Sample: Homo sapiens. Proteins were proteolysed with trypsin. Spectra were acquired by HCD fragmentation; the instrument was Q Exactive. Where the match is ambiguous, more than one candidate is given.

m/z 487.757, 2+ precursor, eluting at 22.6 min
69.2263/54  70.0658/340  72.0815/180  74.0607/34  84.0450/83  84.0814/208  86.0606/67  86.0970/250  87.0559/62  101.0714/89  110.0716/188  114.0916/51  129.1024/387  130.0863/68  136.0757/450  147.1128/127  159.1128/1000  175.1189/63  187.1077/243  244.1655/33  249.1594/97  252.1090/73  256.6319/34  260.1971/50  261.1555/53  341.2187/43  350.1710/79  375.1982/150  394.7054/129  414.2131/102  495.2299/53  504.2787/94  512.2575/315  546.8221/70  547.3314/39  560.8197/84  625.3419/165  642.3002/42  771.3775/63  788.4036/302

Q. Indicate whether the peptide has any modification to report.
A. No modifications to list.

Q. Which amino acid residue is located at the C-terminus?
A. K (lysine).

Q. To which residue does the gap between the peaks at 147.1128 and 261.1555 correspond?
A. For a gap of 114.0427, the match is asparagine (N), with residue mass 114.0429.

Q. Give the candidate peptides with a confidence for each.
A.
#1 SVYLHNNK (confidence 0.99)

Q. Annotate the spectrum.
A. 147.1128 is y1; 261.1555 is y2; 375.1982 is y3; 512.2575 is y4; 256.6319 is y4 2+; 625.3419 is y5; 788.4036 is y6; 394.7054 is y6 2+; 187.1077 is b2; 350.1710 is b3; 129.1024 is y1-H2O; 130.0863 is y1-NH3; 495.2299 is y4-NH3; 771.3775 is y6-NH3; 159.1128 is a2; 252.1090 is int. HN; 414.2131 is int. YLH; 72.0815 is immonium V; 84.0814 is immonium K-NH3; 86.0970 is immonium L/I; 87.0559 is immonium N; 110.0716 is immonium H; 136.0757 is immonium Y